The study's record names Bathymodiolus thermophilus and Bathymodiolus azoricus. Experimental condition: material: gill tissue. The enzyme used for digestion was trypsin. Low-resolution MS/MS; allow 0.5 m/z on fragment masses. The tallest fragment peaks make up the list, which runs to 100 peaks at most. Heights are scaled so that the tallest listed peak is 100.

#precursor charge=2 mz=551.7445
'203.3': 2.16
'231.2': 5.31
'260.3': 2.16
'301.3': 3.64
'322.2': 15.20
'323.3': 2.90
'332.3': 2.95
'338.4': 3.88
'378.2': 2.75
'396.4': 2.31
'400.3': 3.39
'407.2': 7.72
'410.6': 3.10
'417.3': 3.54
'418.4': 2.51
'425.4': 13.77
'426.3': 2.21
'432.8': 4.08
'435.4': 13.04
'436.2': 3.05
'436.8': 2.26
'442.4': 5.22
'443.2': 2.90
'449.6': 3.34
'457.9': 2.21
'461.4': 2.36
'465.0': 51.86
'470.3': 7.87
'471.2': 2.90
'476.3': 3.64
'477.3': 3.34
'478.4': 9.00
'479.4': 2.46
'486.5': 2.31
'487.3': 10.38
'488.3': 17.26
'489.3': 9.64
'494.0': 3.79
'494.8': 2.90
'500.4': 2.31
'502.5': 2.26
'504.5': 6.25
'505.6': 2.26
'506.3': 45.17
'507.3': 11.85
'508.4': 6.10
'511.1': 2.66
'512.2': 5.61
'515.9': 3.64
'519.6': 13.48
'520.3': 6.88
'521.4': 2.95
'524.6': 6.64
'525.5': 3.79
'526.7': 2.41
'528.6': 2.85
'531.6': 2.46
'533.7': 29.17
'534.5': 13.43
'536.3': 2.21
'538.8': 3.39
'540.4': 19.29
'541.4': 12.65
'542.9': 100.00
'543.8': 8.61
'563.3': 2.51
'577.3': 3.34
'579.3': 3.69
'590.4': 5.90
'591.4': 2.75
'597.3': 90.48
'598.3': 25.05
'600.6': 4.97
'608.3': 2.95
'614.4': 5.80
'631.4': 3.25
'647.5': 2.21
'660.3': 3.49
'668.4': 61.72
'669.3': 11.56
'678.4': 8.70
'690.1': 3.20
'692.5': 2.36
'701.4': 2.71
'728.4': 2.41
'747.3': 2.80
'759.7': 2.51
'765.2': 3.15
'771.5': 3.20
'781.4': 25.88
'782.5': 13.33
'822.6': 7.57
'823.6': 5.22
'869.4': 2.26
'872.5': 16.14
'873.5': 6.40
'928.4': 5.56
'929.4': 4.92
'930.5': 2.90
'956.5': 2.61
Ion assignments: y2 +YR (338.4) | y3 +S (425.4) | y4 +D (540.4) | y5 +G (597.3) | y6 +A (668.4) | y7 +L (781.4) | y8 2+ +M[Oxidation] (465.0) | b3 +SSM[Oxidation] (322.2) | b4 +L (435.4) | b5 +A (506.3) | b6 +G (563.3) | b7 +D (678.4) | y5-H2O (579.3) | b4-H2O (417.3) | b5-H2O (488.3) | a5 (478.4) | p-H2O 2+ (542.9) | y3 13C (426.3) | b5 13C (507.3) | y5 13C (598.3) | y6 13C (669.3) | y7 13C (782.5)
Peptide matches: {"SSM[Oxidation]LAGDSYR": "very high"}
Chemical formula: C44H71N13O18S
Theoretical neutral mass: 1101.4761 Da
Bond coverage: 7 of 9
Precursor neutral mass: 1101.474 Da
Residues whose order the peaks leave open: Y9-R10